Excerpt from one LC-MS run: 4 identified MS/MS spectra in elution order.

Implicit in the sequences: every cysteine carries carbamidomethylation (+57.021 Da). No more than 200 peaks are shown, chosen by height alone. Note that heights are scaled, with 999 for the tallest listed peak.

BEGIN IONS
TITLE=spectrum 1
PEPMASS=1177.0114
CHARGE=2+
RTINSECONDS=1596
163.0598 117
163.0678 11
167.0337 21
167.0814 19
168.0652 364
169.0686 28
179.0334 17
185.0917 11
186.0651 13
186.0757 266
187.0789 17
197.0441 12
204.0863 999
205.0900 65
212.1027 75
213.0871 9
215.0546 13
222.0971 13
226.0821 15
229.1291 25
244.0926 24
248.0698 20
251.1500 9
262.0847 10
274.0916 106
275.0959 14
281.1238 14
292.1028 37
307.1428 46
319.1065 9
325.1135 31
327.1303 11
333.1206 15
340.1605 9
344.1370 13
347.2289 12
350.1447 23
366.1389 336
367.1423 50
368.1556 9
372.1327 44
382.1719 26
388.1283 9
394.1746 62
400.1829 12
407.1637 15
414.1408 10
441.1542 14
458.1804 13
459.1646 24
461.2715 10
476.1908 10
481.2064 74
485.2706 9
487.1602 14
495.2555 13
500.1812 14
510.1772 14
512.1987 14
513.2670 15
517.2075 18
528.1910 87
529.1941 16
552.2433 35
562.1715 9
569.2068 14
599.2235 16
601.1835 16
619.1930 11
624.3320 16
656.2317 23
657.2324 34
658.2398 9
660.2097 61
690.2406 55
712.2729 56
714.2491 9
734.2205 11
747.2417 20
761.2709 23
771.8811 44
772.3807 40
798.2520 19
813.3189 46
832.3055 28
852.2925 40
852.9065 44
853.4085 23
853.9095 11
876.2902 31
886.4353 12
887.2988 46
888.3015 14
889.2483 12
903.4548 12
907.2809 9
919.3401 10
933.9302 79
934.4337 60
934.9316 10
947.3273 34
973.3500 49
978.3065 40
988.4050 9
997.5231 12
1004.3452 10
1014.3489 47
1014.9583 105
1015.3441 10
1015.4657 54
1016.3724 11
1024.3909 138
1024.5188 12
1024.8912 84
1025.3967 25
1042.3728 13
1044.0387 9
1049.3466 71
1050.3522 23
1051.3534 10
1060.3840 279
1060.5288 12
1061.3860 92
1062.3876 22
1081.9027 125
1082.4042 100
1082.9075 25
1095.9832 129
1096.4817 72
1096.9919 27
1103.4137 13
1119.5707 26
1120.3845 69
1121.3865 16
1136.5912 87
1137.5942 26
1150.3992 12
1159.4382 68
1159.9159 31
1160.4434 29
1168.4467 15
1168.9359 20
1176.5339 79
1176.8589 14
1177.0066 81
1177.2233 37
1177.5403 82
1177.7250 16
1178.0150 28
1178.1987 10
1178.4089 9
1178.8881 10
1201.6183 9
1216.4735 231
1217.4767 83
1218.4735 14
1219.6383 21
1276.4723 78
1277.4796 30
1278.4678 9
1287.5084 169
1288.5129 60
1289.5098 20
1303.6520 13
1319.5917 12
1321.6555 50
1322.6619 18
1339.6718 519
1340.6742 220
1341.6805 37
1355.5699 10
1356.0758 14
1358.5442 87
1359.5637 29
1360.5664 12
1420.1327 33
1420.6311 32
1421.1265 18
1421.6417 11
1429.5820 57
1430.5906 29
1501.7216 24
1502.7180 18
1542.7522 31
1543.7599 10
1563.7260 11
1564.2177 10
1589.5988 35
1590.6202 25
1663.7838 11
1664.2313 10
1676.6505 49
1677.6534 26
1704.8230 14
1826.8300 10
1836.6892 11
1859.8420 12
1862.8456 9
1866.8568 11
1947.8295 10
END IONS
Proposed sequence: ENVGIYNLSK carrying about 1216 Da of N-glycan of unsettled composition
Reliability: high
Runners-up: none found
Interpreted peaks: 347.2289 (y3), 624.3320 (y5), 244.0926 (b2), 513.2670 (b5), 226.0821 (b2-H2O), 382.1719 (b4-H2O), 495.2555 (b5-H2O), 886.4353 (b8-NH3), 485.2706 (a5), 168.0652 (HexNAc-2H2O oxonium), 186.0757 (HexNAc-H2O oxonium), 204.0863 (HexNAc oxonium), 366.1389 (HexHexNAc oxonium), 528.1910 (Hex2HexNAc oxonium), 771.8811 (Y2^2), 852.9065 (Y3^2), 933.9302 (Y4^2), 1014.9583 (Y5^2), 1136.5912 (Y0), 1339.6718 (Y1), 1542.7522 (Y2), 1704.8230 (Y3), 1177.0066 (prec^2), 169.0686 (HexNAc-2H2O oxonium isotope), 187.0789 (HexNAc-H2O oxonium isotope), 205.0900 (HexNAc oxonium isotope), 367.1423 (HexHexNAc oxonium isotope), 529.1941 (Hex2HexNAc oxonium isotope), 772.3807 (Y2^2 isotope), 853.4085 (Y3^2 isotope), 853.9095 (Y3^2 2nd isotope), 934.4337 (Y4^2 isotope), 934.9316 (Y4^2 2nd isotope), 1015.4657 (Y5^2 isotope), 1137.5942 (Y0 isotope), 1340.6742 (Y1 isotope), 1341.6805 (Y1 2nd isotope), 1543.7599 (Y2 isotope)

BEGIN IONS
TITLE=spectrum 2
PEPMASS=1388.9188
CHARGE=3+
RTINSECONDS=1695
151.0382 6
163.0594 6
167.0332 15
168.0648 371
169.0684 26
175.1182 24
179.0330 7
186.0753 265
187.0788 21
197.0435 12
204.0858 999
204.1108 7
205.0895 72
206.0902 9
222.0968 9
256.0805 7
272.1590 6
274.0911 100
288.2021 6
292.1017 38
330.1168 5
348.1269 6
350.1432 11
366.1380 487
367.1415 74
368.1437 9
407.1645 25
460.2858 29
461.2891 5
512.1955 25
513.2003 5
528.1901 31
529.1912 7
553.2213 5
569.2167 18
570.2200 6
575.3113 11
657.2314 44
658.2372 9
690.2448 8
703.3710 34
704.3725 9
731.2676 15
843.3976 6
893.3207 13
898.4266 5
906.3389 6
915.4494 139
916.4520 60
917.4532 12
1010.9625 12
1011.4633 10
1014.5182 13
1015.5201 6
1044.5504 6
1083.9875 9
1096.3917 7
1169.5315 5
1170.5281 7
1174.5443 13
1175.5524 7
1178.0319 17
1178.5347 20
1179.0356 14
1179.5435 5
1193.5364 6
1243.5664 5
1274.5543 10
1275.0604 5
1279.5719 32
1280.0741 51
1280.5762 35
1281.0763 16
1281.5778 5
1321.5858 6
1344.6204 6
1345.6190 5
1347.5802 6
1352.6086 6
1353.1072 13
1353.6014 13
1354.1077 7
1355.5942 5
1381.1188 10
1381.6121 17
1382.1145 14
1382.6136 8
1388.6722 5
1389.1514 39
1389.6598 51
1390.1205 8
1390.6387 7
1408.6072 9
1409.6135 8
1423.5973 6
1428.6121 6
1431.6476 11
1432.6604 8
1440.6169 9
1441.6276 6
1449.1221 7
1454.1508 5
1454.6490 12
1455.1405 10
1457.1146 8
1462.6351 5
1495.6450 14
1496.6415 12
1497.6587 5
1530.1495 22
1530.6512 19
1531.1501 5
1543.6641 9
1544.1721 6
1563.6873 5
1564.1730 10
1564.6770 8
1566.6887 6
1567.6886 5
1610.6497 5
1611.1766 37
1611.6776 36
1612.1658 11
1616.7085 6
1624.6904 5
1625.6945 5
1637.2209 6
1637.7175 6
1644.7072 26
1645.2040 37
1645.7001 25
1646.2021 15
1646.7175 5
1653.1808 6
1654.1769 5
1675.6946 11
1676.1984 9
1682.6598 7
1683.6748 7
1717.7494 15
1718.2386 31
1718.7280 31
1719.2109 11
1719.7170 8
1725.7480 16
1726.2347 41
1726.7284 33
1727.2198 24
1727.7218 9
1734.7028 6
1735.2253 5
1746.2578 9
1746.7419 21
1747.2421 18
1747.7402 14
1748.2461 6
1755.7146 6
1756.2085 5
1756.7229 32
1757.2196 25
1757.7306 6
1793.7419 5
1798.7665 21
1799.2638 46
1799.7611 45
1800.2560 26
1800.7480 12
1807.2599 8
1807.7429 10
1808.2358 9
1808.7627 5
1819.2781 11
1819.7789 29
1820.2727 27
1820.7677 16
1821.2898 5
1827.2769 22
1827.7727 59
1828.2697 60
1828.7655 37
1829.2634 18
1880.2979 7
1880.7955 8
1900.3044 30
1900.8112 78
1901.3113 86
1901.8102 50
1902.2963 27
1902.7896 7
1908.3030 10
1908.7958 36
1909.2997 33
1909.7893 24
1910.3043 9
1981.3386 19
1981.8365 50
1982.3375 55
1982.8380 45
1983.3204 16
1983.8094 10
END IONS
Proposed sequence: GLTFQQNASSM[+15.9949]CVPDQDTAIR, glycosylated (about 1810 Da of glycan, composition uncertain)
Reliability: high
Runners-up: none found
Interpreted peaks: 175.1182 (y1), 460.2858 (y4), 575.3113 (y5), 703.3710 (y6), 915.4494 (y8), 1014.5182 (y9), 1174.5443 (y10), 1495.6450 (y13), 1344.6204 (y12-CH4SO), 1431.6476 (y13-CH4SO), 168.0648 (HexNAc-2H2O oxonium), 186.0753 (HexNAc-H2O oxonium), 204.0858 (HexNAc oxonium), 366.1380 (HexHexNAc oxonium), 512.1955 (HexHexNAcFuc oxonium), 528.1901 (Hex2HexNAc oxonium), 1178.0319 (Y0^2), 1279.5719 (Y1^2), 169.0684 (HexNAc-2H2O oxonium isotope), 187.0788 (HexNAc-H2O oxonium isotope), 205.0895 (HexNAc oxonium isotope), 206.0902 (HexNAc oxonium 2nd isotope), 367.1415 (HexHexNAc oxonium isotope), 368.1437 (HexHexNAc oxonium 2nd isotope), 461.2891 (y4 isotope), 513.2003 (HexHexNAcFuc oxonium isotope), 529.1912 (Hex2HexNAc oxonium isotope), 704.3725 (y6 isotope), 916.4520 (y8 isotope), 917.4532 (y8 2nd isotope), 1015.5201 (y9 isotope), 1175.5524 (y10 isotope), 1178.5347 (Y0^2 isotope), 1179.0356 (Y0^2 2nd isotope), 1179.5435 (Y0^2 3rd isotope), 1280.0741 (Y1^2 isotope), 1280.5762 (Y1^2 2nd isotope), 1281.0763 (Y1^2 3rd isotope), 1345.6190 (y12-CH4SO isotope), 1432.6604 (y13-CH4SO isotope), 1496.6415 (y13 isotope)

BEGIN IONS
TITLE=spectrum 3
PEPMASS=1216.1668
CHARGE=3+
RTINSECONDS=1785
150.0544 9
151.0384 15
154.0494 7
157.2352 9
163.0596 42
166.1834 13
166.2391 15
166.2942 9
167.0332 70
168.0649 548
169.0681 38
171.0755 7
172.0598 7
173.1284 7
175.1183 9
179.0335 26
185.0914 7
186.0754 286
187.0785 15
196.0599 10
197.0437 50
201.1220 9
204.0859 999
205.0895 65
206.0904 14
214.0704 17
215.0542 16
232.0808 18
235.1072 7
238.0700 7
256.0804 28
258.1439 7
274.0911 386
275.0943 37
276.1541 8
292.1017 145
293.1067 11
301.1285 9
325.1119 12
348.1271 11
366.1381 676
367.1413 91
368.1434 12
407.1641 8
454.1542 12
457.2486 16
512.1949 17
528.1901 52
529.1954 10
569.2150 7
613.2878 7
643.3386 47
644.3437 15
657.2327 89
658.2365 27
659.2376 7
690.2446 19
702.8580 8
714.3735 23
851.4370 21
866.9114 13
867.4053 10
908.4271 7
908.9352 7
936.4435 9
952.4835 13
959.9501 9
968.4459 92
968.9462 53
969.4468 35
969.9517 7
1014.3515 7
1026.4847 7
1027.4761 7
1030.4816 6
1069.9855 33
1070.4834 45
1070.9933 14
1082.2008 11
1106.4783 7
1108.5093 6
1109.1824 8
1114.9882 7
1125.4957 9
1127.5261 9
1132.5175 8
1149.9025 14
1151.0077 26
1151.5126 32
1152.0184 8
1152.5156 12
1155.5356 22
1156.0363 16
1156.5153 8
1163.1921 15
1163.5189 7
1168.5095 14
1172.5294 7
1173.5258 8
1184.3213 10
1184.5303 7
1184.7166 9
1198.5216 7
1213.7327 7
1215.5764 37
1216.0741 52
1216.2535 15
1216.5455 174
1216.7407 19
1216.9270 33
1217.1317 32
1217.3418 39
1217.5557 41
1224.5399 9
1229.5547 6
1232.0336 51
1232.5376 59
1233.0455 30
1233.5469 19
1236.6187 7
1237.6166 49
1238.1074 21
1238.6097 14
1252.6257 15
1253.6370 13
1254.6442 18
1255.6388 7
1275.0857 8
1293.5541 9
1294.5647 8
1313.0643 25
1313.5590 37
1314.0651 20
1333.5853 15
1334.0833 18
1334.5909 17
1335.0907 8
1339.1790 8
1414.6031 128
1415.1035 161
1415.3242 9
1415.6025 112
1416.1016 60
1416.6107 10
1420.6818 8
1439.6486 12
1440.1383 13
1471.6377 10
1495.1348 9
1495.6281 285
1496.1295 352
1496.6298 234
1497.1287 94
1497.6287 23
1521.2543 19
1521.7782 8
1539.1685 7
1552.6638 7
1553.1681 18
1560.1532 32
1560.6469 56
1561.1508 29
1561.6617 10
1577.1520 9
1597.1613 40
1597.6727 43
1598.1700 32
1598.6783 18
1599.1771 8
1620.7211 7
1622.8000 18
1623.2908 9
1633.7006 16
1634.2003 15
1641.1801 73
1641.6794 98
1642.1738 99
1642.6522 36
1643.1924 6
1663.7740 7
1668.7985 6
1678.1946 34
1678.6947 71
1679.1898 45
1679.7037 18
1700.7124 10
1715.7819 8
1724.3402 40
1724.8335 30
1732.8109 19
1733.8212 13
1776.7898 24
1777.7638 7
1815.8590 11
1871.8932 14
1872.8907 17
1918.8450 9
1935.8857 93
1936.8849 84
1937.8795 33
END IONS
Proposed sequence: SFM[+15.9949]VNWTHAPGNVEK carrying about 1914 Da of N-glycan of unsettled composition
Reliability: high
Runners-up: none found
Interpreted peaks: 643.3386 (y6), 714.3735 (y7), 851.4370 (y8), 952.4835 (y9), 1252.6257 (y11), 258.1439 (y2-H2O), 1026.4847 (b9-CH4SO), 1439.6486 (b13-H2O), 168.0649 (HexNAc-2H2O oxonium), 186.0754 (HexNAc-H2O oxonium), 204.0859 (HexNAc oxonium), 274.0911 (NeuAc-H2O oxonium), 292.1017 (NeuAc oxonium), 366.1381 (HexHexNAc oxonium), 528.1901 (Hex2HexNAc oxonium), 657.2327 (HexHexNAcNeuAc oxonium), 866.9114 (Y0^2), 968.4459 (Y1^2), 1069.9855 (Y2^2), 1151.0077 (Y3^2), 1232.0336 (Y4^2), 1313.0643 (Y5^2), 1732.8109 (Y0), 1935.8857 (Y1), 301.1285 (internal-NW), 169.0681 (HexNAc-2H2O oxonium isotope), 187.0785 (HexNAc-H2O oxonium isotope), 205.0895 (HexNAc oxonium isotope), 206.0904 (HexNAc oxonium 2nd isotope), 275.0943 (NeuAc-H2O oxonium isotope), 293.1067 (NeuAc oxonium isotope), 367.1413 (HexHexNAc oxonium isotope), 368.1434 (HexHexNAc oxonium 2nd isotope), 529.1954 (Hex2HexNAc oxonium isotope), 644.3437 (y6 isotope), 658.2365 (HexHexNAcNeuAc oxonium isotope), 659.2376 (HexHexNAcNeuAc oxonium 2nd isotope), 867.4053 (Y0^2 isotope), 968.9462 (Y1^2 isotope), 969.4468 (Y1^2 2nd isotope), 969.9517 (Y1^2 3rd isotope), 1070.4834 (Y2^2 isotope), 1070.9933 (Y2^2 2nd isotope), 1151.5126 (Y3^2 isotope), 1152.0184 (Y3^2 2nd isotope), 1152.5156 (Y3^2 3rd isotope), 1232.5376 (Y4^2 isotope), 1233.0455 (Y4^2 2nd isotope), 1233.5469 (Y4^2 3rd isotope), 1253.6370 (y11 isotope), 1254.6442 (y11 2nd isotope), 1255.6388 (y11 3rd isotope), 1313.5590 (Y5^2 isotope), 1314.0651 (Y5^2 2nd isotope), 1733.8212 (Y0 isotope), 1936.8849 (Y1 isotope), 1937.8795 (Y1 2nd isotope)

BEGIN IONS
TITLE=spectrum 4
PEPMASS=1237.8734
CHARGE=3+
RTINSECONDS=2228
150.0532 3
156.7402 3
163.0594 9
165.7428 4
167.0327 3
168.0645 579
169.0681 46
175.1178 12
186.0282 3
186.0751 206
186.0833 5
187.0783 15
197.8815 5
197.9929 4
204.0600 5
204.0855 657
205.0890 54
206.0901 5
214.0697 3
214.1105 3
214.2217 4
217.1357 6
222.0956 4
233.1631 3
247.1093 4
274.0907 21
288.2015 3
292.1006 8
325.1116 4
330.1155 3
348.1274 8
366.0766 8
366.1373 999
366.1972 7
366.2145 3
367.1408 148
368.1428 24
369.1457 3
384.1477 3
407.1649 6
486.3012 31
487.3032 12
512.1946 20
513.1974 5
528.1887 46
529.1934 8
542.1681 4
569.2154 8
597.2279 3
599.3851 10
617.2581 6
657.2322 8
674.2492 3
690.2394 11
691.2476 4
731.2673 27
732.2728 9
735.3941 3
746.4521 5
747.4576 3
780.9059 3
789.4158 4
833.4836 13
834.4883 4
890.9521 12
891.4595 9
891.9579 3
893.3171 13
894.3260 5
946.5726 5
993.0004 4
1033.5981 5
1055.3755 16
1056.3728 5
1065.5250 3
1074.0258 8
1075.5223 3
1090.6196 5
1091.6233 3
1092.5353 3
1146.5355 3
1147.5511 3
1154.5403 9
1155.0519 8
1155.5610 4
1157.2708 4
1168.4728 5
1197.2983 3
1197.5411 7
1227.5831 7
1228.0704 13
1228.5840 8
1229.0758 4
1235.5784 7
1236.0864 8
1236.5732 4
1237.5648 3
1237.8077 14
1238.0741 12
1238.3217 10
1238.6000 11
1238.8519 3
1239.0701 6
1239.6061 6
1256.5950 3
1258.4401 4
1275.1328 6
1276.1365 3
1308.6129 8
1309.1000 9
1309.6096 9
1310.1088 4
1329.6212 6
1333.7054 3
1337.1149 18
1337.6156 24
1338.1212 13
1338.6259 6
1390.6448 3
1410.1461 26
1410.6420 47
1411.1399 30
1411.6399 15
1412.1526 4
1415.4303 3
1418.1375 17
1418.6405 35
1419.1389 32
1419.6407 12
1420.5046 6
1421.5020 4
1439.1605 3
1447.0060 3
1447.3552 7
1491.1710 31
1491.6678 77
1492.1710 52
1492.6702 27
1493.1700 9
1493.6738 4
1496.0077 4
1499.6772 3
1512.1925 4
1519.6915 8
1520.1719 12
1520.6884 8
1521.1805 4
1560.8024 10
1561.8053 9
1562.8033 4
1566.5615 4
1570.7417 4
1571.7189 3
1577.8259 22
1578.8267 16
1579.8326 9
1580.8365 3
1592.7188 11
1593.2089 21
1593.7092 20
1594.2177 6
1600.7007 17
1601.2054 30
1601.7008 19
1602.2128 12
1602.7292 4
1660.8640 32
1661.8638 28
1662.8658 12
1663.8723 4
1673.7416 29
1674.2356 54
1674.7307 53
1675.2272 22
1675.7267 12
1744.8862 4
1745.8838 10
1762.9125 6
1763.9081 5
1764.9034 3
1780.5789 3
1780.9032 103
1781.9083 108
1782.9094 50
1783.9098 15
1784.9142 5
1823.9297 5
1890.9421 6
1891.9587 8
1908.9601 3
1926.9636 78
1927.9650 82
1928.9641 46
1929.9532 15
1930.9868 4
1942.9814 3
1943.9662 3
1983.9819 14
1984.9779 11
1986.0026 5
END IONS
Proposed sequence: MIEN[+2133.7717]GSLSFLPTLR
Reliability: high
Runners-up: none found
Interpreted peaks: 175.1178 (y1), 486.3012 (y4), 833.4836 (y7), 168.0645 (HexNAc-2H2O oxonium), 186.0751 (HexNAc-H2O oxonium), 204.0855 (HexNAc oxonium), 366.1373 (HexHexNAc oxonium), 512.1946 (HexHexNAcFuc oxonium), 528.1887 (Hex2HexNAc oxonium), 890.9521 (Y1^2), 1577.8259 (Y0), 1780.9032 (Y1), 1926.9636 (Y1+Fuc), 1983.9819 (Y2), 169.0681 (HexNAc-2H2O oxonium isotope), 187.0783 (HexNAc-H2O oxonium isotope), 205.0890 (HexNAc oxonium isotope), 206.0901 (HexNAc oxonium 2nd isotope), 367.1408 (HexHexNAc oxonium isotope), 368.1428 (HexHexNAc oxonium 2nd isotope), 369.1457 (HexHexNAc oxonium 3rd isotope), 487.3032 (y4 isotope), 513.1974 (HexHexNAcFuc oxonium isotope), 529.1934 (Hex2HexNAc oxonium isotope), 834.4883 (y7 isotope), 891.4595 (Y1^2 isotope), 891.9579 (Y1^2 2nd isotope), 1578.8267 (Y0 isotope), 1579.8326 (Y0 2nd isotope), 1580.8365 (Y0 3rd isotope), 1781.9083 (Y1 isotope), 1782.9094 (Y1 2nd isotope), 1783.9098 (Y1 3rd isotope), 1927.9650 (Y1+Fuc isotope), 1928.9641 (Y1+Fuc 2nd isotope), 1929.9532 (Y1+Fuc 3rd isotope), 1984.9779 (Y2 isotope)

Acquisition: The protease used was trypsin. The experiment used HCD for fragmentation.